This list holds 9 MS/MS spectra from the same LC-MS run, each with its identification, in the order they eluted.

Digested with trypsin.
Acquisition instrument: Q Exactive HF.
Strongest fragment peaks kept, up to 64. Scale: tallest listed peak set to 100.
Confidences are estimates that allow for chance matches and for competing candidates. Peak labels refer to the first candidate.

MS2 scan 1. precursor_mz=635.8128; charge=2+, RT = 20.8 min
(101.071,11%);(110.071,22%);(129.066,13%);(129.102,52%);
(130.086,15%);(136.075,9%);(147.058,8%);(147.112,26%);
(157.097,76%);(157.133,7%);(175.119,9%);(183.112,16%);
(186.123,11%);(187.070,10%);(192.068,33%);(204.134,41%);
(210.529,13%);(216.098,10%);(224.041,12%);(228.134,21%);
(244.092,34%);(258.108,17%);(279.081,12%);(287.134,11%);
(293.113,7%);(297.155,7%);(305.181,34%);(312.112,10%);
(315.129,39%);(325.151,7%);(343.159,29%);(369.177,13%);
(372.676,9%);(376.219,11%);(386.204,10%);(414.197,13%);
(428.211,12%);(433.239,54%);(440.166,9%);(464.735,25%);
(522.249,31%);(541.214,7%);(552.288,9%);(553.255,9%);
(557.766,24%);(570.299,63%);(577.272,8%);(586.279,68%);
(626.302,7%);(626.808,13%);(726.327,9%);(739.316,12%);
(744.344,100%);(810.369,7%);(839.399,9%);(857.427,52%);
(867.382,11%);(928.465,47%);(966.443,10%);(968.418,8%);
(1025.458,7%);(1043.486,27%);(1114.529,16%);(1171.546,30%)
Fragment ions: 147.112 y(1) +K | 204.134 y(2) +G | 305.181 y(3) +T | 376.219 y(4) +A | 433.239 y(5) +G | 570.299 y(6) +H | 744.344 y(7) +C[+71.0371] | 372.676 y(7)^2 | 857.427 y(8) +L | 928.465 y(9) +A | 464.735 y(9)^2 | 1043.486 y(10) +D | 522.249 y(10)^2 | 1114.529 y(11) +A | 557.766 y(11)^2 | 1171.546 y(12) +G | 586.279 y(12)^2 | 157.097 b(2) +VG | 228.134 b(3) +A | 343.159 b(4) +D | 414.197 b(5) +A | 966.443 b(10) | 130.086 y(1)-NH3 | 186.123 y(2)-H2O | 552.288 y(6)-H2O | 726.327 y(7)-H2O | 577.272 y(12)-H2O^2 | 325.151 b(4)-H2O | 129.102 a(2) | 386.204 a(5) | 626.808 p-H2O^2 | 101.071 internal GA-CO | 129.066 internal GA | 187.070 internal AD | 244.092 internal GAD | 258.108 internal ADA | 287.134 internal GATG | 312.112 internal C[+71.0371]H | 315.129 internal GADA | 440.166 internal C[+71.0371]HGA | 110.071 imm. H
Sequence: VGADALC[+71.0371]HGATGK, 90%

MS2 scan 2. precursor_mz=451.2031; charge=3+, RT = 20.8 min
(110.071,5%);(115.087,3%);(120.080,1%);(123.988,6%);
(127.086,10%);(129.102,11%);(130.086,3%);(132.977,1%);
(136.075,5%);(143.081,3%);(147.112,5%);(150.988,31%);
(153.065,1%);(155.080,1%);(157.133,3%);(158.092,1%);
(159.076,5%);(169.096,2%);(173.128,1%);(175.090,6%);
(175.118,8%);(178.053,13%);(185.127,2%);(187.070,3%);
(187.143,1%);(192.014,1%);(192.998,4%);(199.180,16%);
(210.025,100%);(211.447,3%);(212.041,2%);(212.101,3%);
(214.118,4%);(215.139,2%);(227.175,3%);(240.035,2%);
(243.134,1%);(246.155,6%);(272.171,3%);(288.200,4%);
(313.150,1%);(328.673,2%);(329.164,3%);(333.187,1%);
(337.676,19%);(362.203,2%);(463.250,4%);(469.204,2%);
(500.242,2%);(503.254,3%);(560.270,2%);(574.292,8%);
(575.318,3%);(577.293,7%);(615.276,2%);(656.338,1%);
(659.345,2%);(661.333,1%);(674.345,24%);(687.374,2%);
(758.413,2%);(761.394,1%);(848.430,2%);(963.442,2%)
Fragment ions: 147.112 y(1) +K | 333.187 y(2) +W | 761.394 y(6) | 848.430 y(7) +S | 963.442 y(8) +D | 129.102 y(1)-H2O | 130.086 y(1)-NH3 | 175.090 a(2)
Sequence: AMDADSGNEKWK, 90%
Elemental formula: C56H86N16O21S | Backbone bonds with an ion: 5 of 11 | Stretches of unproven order: A1-A4, G7-K10

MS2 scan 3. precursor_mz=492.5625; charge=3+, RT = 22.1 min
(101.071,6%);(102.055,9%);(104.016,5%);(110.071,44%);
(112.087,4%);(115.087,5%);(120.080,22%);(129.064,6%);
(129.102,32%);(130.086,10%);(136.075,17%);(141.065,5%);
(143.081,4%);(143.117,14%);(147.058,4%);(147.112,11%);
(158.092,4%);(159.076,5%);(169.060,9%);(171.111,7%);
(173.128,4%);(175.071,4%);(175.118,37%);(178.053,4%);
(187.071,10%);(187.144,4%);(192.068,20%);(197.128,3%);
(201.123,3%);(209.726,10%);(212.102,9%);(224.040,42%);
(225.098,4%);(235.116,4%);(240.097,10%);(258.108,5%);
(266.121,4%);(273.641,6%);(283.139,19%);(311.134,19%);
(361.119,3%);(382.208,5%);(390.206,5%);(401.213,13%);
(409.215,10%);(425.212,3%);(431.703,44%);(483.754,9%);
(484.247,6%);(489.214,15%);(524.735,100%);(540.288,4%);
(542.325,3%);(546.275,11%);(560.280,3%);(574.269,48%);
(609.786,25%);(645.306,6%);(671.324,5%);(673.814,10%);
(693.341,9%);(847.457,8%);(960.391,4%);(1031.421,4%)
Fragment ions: 175.118 y(1) +R | 401.213 y(3) +PE | 431.703 y(6)^2 +C[+71.0371]MR | 489.214 y(7)^2 +D | 524.735 y(8)^2 +A | 574.269 y(9)^2 +V | 609.786 y(10)^2 +A | 645.306 y(11)^2 +A | 673.814 y(12)^2 +G | 187.071 b(2) +EG | 258.108 b(3) +A | 158.092 y(1)-NH3 | 540.288 y(4)-NH3 | 671.324 y(5)-NH3 | 960.391 y(7)-NH3 | 169.060 b(2)-H2O | 240.097 b(3)-H2O | 311.134 b(4)-H2O | 102.055 a(1) | 159.076 a(2) | 101.071 internal GA-CO | 115.087 internal AA-CO | 129.064 internal GA | 143.081 internal AA | 143.117 internal AV-CO | 171.111 internal AV | 361.119 internal ADC[+71.0371] | 112.087 imm. R-NH3
Sequence: EGAAVADC[+71.0371]MRPER, 90%

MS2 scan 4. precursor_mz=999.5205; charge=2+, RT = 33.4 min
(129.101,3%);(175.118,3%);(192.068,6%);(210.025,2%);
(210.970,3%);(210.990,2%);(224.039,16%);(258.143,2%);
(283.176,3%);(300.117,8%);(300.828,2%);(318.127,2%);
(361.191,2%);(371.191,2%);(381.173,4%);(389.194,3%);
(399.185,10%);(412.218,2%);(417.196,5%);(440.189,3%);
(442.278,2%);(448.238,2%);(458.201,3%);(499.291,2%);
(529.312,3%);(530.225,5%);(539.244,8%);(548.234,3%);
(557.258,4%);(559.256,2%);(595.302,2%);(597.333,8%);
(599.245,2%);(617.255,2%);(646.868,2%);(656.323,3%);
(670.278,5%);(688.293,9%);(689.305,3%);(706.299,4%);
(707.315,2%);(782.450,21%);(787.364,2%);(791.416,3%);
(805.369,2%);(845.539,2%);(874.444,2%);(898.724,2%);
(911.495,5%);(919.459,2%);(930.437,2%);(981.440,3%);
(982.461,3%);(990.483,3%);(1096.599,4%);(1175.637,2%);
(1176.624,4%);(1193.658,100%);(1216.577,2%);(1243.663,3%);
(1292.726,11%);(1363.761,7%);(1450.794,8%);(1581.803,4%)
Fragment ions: 175.118 y(1) +R | 442.278 y(4) +GPL | 529.312 y(5) +S | 782.450 y(8) +PGV | 911.495 y(9) +E | 1096.599 y(11) +GK | 1193.658 y(12) +P | 597.333 y(12)^2 | 1292.726 y(13) +V | 646.868 y(13)^2 | 1363.761 y(14) +A | 1450.794 y(15) +S | 791.416 y(16)^2 +M | 318.127 b(3) +ETS | 417.196 b(4) +V | 548.234 b(5) +M | 706.299 b(7) +SA | 805.369 b(8) +V | 1216.577 b(12) | 1175.637 y(12)-H2O | 1176.624 y(12)-NH3 | 300.117 b(3)-H2O | 399.185 b(4)-H2O | 530.225 b(5)-H2O | 617.255 b(6)-H2O | 688.293 b(7)-H2O | 787.364 b(8)-H2O | 258.143 internal KE | 283.176 internal PGK | 412.218 internal PGKE
Sequence: ETSVMSAVPGKEPGVSGPLR, 99%
Elemental formula: C85H144N24O29S | Backbone bonds with an ion: 12 of 19 | Stretches of unproven order: E1-S3, G10-K11, P13-V15, G17-L19

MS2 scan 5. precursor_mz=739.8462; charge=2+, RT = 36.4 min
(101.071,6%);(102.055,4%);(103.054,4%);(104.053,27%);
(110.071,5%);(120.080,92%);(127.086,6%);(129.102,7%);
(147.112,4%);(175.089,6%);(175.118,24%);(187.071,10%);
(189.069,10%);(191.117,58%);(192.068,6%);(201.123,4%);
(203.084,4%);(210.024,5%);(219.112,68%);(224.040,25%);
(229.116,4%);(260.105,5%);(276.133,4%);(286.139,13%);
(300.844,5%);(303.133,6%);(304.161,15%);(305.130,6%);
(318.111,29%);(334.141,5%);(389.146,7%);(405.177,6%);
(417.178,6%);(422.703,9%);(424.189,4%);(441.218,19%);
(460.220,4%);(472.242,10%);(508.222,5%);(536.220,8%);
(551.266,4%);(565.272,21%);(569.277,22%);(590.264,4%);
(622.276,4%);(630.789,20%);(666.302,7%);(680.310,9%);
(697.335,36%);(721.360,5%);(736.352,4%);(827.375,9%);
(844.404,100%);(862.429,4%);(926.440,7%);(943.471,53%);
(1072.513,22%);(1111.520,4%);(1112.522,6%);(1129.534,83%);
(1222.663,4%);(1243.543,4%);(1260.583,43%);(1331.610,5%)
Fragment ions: 175.118 y(1) +R | 304.161 y(2) +E | 441.218 y(3) +H | 569.277 y(4) +Q | 697.335 y(5) +Q | 844.404 y(6) +F | 422.703 y(6)^2 | 943.471 y(7) +V | 472.242 y(7)^2 | 1072.513 y(8) +E | 1129.534 y(9) +G | 565.272 y(9)^2 | 1260.583 y(10) +M | 630.789 y(10)^2 | 1331.610 y(11) +A | 666.302 y(11)^2 | 219.112 b(2) +FA | 536.220 b(5) +MGE | 424.189 y(3)-NH3 | 551.266 y(4)-H2O | 680.310 y(5)-NH3 | 827.375 y(6)-NH3 | 926.440 y(7)-NH3 | 1111.520 y(9)-H2O | 1112.522 y(9)-NH3 | 1243.543 y(10)-NH3 | 622.276 y(10)-NH3^2 | 191.117 a(2) | 508.222 a(5) | 175.089 internal AM-CO | 187.071 internal GE | 189.069 internal MG | 201.123 internal EV-CO | 203.084 internal AM | 229.116 internal EV | 260.105 internal AMG | 276.133 internal FQ | 286.139 internal GEV | 318.111 internal MGE | 389.146 internal AMGE | 417.178 internal MGEV | 101.071 imm. Q | 102.055 imm. E | 104.053 imm. M | 110.071 imm. H | 120.080 imm. F
Sequence: FAMGEVFQQHER, 99%
Elemental formula: C65H95N19O19S | Backbone bonds with an ion: 11 of 11 | Stretches of unproven order: none

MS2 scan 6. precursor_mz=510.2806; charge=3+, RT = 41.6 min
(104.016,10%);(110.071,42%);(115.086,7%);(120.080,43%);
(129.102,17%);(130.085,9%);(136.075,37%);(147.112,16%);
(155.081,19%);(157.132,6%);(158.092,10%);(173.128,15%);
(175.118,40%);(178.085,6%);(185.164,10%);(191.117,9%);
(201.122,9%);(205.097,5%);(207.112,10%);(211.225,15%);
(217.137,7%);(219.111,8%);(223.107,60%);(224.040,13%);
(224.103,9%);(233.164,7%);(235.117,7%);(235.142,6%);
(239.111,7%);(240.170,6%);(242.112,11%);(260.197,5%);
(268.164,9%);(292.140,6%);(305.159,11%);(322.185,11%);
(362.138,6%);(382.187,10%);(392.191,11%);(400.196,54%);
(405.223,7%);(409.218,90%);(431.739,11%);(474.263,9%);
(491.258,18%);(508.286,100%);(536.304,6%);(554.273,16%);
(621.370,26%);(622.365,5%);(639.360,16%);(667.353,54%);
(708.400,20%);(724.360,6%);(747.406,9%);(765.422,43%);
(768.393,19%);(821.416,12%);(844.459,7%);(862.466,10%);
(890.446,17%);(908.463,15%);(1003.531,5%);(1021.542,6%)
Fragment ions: 175.118 y(1) +R | 322.185 y(2) +F | 409.218 y(3) +S | 508.286 y(4) +V | 621.370 y(5) +L | 708.400 y(6) +S | 765.422 y(7) +G | 862.466 y(8) +P | 431.739 y(8)^2 | 400.196 b(3) +YVH | 554.273 b(5) +PG | 667.353 b(6) +L | 908.463 b(9) +PGS | 1021.542 b(10) +L | 158.092 y(1)-NH3 | 305.159 y(2)-NH3 | 392.191 y(3)-NH3 | 491.258 y(4)-NH3 | 747.406 y(7)-H2O | 844.459 y(8)-H2O | 382.187 b(3)-H2O | 890.446 b(9)-H2O | 1003.531 b(10)-H2O | 235.142 a(2) | 639.360 a(6) | 155.081 internal PG | 173.128 internal SL-CO | 201.122 internal SL | 224.103 internal PGS-H2O | 235.117 internal HP | 242.112 internal PGS | 268.164 internal PGL | 292.140 internal HPG | 405.223 internal HPGL | 110.071 imm. H | 120.080 imm. F | 136.075 imm. Y
Sequence: YVHPGLPGSLVSFR, 99%
Elemental formula: C72H109N19O18 | Backbone bonds with an ion: 10 of 13 | Stretches of unproven order: Y1-H3, P4-G5

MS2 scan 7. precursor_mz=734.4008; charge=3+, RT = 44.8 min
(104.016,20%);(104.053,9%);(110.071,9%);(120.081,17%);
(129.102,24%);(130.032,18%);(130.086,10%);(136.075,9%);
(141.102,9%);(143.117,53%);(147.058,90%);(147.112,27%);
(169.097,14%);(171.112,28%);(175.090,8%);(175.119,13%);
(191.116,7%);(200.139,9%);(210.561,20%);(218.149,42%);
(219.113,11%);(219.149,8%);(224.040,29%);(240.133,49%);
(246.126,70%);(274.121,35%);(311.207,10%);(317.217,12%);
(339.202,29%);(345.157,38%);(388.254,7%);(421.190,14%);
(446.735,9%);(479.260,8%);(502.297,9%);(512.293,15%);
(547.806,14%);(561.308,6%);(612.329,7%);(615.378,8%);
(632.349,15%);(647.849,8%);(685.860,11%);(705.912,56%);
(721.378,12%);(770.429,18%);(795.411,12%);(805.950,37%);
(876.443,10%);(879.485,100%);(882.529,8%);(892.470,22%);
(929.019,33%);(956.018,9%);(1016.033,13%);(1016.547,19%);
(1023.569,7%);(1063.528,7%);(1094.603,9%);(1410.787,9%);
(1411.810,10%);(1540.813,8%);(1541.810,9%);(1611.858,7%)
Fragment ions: 147.112 y(1) +K | 218.149 y(2) +A | 317.217 y(3) +V | 388.254 y(4) +A | 502.297 y(5) +N | 615.378 y(6) +I | 882.529 y(9) +PAV | 705.912 y(13)^2 | 770.429 y(14)^2 +E | 805.950 y(15)^2 +A | 879.485 y(16)^2 +F | 929.019 y(17)^2 +V | 1016.033 y(18)^2 +C[+71.0371] | 171.112 b(2) +AV | 345.157 b(3) +C[+71.0371] | 129.102 y(1)-H2O | 130.086 y(1)-NH3 | 200.139 y(2)-H2O | 143.117 a(2) | 141.102 internal PA-CO | 169.097 internal PA | 191.116 internal FA-CO | 219.113 internal FA | 246.126 internal VC[+71.0371]-CO | 274.121 internal VC[+71.0371] | 421.190 internal C[+71.0371]VF | 120.081 imm. F
Sequence: AVC[+71.0371]VFAEPQFRPAVINAVAK, 90%
Probably mixed in: LLHDPATQMEGNPYASWIR [z=3] - 175.119 y(1) | 479.260 b(4) | 632.349 y(5) | 795.411 y(6) | 892.470 y(7) | 1063.528 y(9)

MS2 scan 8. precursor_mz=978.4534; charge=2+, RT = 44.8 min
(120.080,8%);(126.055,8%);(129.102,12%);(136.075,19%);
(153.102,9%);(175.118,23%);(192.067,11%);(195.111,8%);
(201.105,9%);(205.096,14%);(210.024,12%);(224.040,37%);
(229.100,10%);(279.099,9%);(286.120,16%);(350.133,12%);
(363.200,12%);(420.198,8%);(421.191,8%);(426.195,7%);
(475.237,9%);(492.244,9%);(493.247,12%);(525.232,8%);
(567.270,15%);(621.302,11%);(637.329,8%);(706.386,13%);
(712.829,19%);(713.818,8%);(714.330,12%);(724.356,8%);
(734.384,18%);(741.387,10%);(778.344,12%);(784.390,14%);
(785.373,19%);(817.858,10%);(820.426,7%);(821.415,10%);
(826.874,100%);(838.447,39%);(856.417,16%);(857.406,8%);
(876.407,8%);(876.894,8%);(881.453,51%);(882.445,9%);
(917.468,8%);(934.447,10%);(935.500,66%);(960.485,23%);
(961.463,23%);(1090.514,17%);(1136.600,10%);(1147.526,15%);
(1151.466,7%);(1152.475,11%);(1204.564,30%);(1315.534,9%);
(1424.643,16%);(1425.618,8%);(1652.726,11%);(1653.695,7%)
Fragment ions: 175.118 y(1) +R | 420.198 y(3) +AC[+71.0371] | 567.270 y(4) +F | 714.330 y(5) +F | 785.373 y(6) +A | 856.417 y(7) +A | 1090.514 y(9) +PH | 1147.526 y(10) +G | 1204.564 y(11) +G | 1424.643 y(13) +GY | 712.829 y(13)^2 | 778.344 y(14)^2 +M | 1652.726 y(15) +P | 826.874 y(15)^2 | 876.407 y(16)^2 +V | 205.096 b(2) +FG | 286.120 internal PMG | 120.080 imm. F | 136.075 imm. Y
Sequence: FGVPMGYGGPHAAFFAC[+71.0371]R, 90%

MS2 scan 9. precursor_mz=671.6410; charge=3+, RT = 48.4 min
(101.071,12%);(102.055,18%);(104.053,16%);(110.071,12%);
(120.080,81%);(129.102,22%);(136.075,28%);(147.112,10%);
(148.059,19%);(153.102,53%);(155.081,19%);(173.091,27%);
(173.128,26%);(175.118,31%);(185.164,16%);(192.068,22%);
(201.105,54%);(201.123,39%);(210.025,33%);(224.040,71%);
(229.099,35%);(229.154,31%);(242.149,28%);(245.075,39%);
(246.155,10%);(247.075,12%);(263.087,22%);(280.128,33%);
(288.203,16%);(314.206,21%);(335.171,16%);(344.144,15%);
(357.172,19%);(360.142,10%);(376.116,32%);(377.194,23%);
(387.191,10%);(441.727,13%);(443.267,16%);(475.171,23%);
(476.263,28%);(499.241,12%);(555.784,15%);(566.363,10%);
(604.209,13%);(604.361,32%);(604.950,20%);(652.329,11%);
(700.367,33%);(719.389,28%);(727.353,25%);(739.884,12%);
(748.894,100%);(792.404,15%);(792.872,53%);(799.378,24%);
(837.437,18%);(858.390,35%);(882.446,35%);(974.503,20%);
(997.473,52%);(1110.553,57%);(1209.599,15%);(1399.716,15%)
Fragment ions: 175.118 y(1) +R | 246.155 y(2) +A | 377.194 y(3) +M | 476.263 y(4) +V | 604.361 y(5) +K | 719.389 y(6) +D | 882.446 y(7) +Y | 441.727 y(7)^2 | 997.473 y(8) +D | 499.241 y(8)^2 | 1110.553 y(9) +L | 555.784 y(9)^2 | 727.353 y(12)^2 +DEV | 792.872 y(13)^2 +M | 858.390 y(14)^2 +M | 604.950 y(15)^3 +P | 280.128 b(3)-H2O | 102.055 a(1) | 173.091 a(2) | 344.144 internal DEV | 360.142 internal PMM | 376.116 internal MDE | 604.209 internal PMMDE | 104.053 imm. M | 136.075 imm. Y
Sequence: EAPMMDEVLDYDKVMAR, 99%
Elemental formula: C85H137N21O29S3 | Backbone bonds with an ion: 13 of 16 | Stretches of unproven order: E1-A2, D6-V8